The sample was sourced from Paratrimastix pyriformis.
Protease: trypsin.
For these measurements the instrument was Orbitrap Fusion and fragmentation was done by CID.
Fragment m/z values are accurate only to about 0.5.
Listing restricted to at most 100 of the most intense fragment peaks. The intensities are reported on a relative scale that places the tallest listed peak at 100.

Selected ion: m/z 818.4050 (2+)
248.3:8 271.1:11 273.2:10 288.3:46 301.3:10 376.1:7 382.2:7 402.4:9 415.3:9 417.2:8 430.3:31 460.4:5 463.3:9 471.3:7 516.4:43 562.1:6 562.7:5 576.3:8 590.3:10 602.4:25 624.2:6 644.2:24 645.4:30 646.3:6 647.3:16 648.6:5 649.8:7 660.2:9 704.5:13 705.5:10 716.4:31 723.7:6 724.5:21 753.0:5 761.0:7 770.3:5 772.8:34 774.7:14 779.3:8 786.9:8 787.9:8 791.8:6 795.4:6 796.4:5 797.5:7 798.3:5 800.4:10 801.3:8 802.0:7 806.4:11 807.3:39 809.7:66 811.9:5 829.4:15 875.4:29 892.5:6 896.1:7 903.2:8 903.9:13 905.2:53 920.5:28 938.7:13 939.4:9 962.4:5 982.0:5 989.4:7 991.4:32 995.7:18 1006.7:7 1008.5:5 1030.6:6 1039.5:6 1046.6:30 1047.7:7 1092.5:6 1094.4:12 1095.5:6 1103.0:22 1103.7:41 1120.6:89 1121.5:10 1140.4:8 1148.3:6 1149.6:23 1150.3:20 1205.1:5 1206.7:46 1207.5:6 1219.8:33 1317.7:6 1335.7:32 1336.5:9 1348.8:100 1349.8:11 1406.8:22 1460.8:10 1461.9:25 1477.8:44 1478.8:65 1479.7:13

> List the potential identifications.
(tmt)-AEC(cam)GC(cam)LAEVELR (high)

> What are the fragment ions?
ion	m/z
y_2	288.3
y_3	417.2
y_4	516.4
y_5	645.4
y_6	716.4
y_7	829.4
y_7²⁺	415.3
y_9	1046.6
y_10	1206.7
y_11	1335.7
b_1	301.3
b_2	430.3
b_3	590.3
b_4	647.3
b_5	807.3
b_6	920.5
b_7	991.4
b_8	1120.6
b_9	1219.8
b_10	1348.8
y_11-H2O	1317.7
a_1	273.2
a_2	402.4
a_6	892.5
prec-H2O²⁺	809.7
y_5 iso1	646.3
y_9 iso1	1047.7
b_8 iso1	1121.5
y_10 iso1	1207.5
y_11 iso1	1336.5
b_10 iso1	1349.8

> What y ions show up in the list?
y2, y3, y4, y5, y6, y7, y9, y10 and y11.

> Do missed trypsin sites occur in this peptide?
Missed sites: 0.

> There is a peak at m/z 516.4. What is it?
The identity of the m/z 516.4 peak is y_4: the last 4 residues (VELR), charge 1+.

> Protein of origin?
Translocase of outer mitochondrial membrane 40 (PAPYR_2518, A0ABQ8URW3), residues 113 to 124 (not unique: other genes encoding it, 1).